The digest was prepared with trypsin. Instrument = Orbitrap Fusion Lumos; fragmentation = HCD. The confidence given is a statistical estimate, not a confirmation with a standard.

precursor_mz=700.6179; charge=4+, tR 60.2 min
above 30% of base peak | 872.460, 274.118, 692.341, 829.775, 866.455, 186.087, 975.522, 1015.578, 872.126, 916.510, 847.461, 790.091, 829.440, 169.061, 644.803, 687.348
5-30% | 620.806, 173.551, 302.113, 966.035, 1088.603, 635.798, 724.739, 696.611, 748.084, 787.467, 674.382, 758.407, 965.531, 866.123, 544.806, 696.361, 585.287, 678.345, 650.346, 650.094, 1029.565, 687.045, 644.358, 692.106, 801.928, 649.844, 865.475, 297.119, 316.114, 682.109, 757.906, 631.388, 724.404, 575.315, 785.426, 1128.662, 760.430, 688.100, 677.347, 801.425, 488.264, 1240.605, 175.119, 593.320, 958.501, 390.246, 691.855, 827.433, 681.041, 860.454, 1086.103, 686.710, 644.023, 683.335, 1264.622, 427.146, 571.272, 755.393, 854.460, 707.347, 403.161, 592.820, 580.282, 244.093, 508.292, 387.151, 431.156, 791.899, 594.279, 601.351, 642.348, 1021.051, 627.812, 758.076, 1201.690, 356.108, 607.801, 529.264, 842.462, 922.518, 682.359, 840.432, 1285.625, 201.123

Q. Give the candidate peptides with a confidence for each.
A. GQQDEALQSLKEAEALIQSEQLSKR 99%

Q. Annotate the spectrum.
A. 872.460 y23^3 13C, 829.775 y22^3 13C, 186.087 b2, 975.522 y8, 872.126 y23^3, 847.461 y7, 829.440 y22^3, 169.061 b2-17, 966.035 y17^2 13C, 1088.603 y9, 724.739 y19^3 13C, 696.611 prec-17^4 13C, 748.084 y20^3, 965.531 y17^2, 544.806 y9^2, 696.361 prec-17^4, 1029.565 y18^2, 687.045 y18^3 13C, 644.358 y17^3 13C, 801.928 y14^2 13C, 865.475 y15^2, 297.119 b3-17, 316.114 int DEA, 631.388 y5, 724.404 y19^3, 760.430 y6, 801.425 y14^2, 488.264 y8^2, 1240.605 b23-17^2, 175.119 y1, 958.501 y8-17, 390.246 y3, 1086.103 y19^2, 686.710 y18^3, 644.023 y17^3, 601.351 y10^2, 1021.051 y18-17^2, 1201.690 y10

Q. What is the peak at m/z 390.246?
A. The annotation at m/z 390.246 is y3, which stands for the last 3 residues (SKR), charge 1+.

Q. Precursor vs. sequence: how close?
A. With a calculated m/z of 700.6175, the error comes to +0.5 ppm.